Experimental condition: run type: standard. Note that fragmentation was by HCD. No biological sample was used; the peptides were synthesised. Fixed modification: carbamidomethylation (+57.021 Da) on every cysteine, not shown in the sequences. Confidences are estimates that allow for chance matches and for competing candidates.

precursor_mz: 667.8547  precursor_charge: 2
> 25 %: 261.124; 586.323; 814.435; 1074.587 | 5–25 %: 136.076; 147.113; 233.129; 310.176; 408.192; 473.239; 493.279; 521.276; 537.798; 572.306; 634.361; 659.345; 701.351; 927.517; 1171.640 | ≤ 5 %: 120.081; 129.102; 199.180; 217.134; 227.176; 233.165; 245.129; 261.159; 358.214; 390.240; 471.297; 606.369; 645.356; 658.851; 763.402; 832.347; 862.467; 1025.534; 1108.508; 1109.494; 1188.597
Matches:
- YPFILEVYYK [firm, 99%]
Modified residues: none
Intensity explained: 98%
Bonds covered: 9 of 9
Peak annotations: 147.113 = y1, 310.176 = y2, 473.239 = y3, 572.306 = y4, 701.351 = y5, 814.435 = y6, 927.517 = y7, 1074.587 = y8, 537.798 = y8^2, 1171.640 = y9, 586.323 = y9^2, 261.124 = b2, 408.192 = b3, 521.276 = b4, 634.361 = b5, 763.402 = b6, 862.467 = b7, 1025.534 = b8, 1188.597 = b9, 129.102 = y1-H2O, 233.129 = a2, 493.279 = a4, 606.369 = a5, 658.851 = p-H2O^2, 659.345 = p-NH3^2, 199.180 = internal IL-CO, 217.134 = internal PF-CO, 227.176 = internal IL, 233.165 = internal FI-CO, 245.129 = internal PF, 261.159 = internal FI, 358.214 = internal PFI, 471.297 = internal PFIL, 120.081 = immonium F, 136.076 = immonium Y